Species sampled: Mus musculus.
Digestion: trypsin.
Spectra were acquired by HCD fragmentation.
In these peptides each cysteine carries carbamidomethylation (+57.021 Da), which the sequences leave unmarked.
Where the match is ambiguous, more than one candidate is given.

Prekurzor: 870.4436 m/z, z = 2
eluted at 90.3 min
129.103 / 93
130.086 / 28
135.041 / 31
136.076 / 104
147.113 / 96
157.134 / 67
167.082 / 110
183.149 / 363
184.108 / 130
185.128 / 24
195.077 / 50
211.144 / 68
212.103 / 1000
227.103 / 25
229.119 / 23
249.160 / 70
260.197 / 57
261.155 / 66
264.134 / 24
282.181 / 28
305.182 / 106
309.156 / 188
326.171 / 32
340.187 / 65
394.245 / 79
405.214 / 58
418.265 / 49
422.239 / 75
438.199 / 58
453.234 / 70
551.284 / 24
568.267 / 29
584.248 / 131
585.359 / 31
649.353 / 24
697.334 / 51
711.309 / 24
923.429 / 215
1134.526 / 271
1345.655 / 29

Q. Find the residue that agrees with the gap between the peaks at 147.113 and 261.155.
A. The gap equals 114.042 and corresponds to asparagine (N), which has a residue mass of 114.043.

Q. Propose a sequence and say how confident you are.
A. ALPNPIPNPEICYNK
How sure: confident, 99%
Alternatives: none found

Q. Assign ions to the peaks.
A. 1134.526: y_9, 923.429: y_7, 309.156: internal PNP, 584.248: y_4, 136.076: Imm-Y, 147.113: y_1, 129.103: y_1-H2O, 422.239: internal LPNP, 157.134: a_2, 261.155: y_2, 340.187: internal PEI, 438.199: internal PNPE, 697.334: y_5, 282.181: b_3, 130.086: y_1-NH3, 551.284: internal PNPEI, 711.309: internal PNPEIC, 185.128: b_2

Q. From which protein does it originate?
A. Aldehyde dehydrogenase X, mitochondrial (Aldh1b1, Q9CZS1), residues 26 to 40.

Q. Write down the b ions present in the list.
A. b2 and b3.